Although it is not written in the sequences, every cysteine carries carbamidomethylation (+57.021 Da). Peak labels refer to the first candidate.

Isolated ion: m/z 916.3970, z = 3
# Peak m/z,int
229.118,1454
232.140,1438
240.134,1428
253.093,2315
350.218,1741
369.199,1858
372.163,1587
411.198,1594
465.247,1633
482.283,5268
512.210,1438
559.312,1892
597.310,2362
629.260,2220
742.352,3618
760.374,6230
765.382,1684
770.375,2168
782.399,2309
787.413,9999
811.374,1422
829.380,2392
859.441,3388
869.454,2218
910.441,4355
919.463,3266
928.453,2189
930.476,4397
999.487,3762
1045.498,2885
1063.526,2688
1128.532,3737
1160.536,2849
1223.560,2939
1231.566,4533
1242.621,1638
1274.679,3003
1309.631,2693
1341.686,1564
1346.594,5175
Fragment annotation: 232.140: y2 +GR, 369.199: y3 +H, 482.283: y4 +L, 597.310: y5 +D, 760.374: y6 +Y, 859.441: y7 +V, 930.476: y8 +A, 1045.498: y9 +D, 1160.536: y10 +D, 1231.566: y11 +A, 1346.594: y12 +D
Candidates, best first: {"N[Deamidated]GYGFVEFDNEKDADDAVYDLHGR": "70%", "NGYGFVEFDN[Deamidated]EKDADDAVYDLHGR": "15%"}
Protein match: Putative arginine/serine-rich splicing factor (A0A3Q0KEI3) | Measured neutral mass: 2746.169 Da

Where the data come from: Taxon: Schistosoma mansoni. Recorded for this sample: material: male head; time: adult, 45 days after mouse infection; sex: male. Cleavage enzyme: trypsin.